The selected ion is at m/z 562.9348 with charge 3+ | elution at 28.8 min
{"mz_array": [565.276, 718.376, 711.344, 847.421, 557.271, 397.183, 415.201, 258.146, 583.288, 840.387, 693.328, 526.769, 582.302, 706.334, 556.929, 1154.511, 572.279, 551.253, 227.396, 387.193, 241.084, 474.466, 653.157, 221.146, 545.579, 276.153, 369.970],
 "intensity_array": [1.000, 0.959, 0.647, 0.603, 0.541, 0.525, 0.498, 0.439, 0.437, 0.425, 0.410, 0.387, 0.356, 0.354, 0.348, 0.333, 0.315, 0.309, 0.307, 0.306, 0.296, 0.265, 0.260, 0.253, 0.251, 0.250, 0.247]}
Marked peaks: y2 +EK at 276.15, y6 at 718.38, y7 +E at 847.42, b3 +EER at 415.20, b5 +PA at 583.29, b6 +Q at 711.34, b7 +E at 840.39, b10 +EGQ at 1154.51, b12++ +KE at 706.33, y2-H2O at 258.15, b2-H2O at 241.08, b3-H2O at 397.18, b5-H2O at 565.28, b6-H2O at 693.33, a3 at 387.19, prec-H2O+++ at 556.93, prec-NH3+++ at 557.27
Top hit: EERPAQEEGQKEEK [0.99]
PTMs: none
Matched intensity: 74%
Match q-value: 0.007
Source protein: Small ribosomal subunit protein bS1 (rpsA, Q8CWR9)
Taxon: Streptococcus pneumoniae
Cleavage: one end was not made by the enzyme

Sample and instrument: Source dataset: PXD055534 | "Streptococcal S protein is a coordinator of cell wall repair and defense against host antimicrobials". The sample was sourced from Streptococcus pneumoniae D39. Cells grown in C+Y to OD600 0.2, detergent lysis and sonication, GFP-Trap pull-down; on-bead miST digestion (deoxycholate, chloroacetamide, Trypsin/LysC), SCX desalting; LC-MS/MS on Orbitrap Exploris 480. Experimental condition: strain: D39; material: cell lysate; medium: C+Y medium; time: exponential phase (OD600 0.2); extract: GFP-Trap pull-down. Cleavage enzyme: trypsin. Instrument = Orbitrap Exploris 480.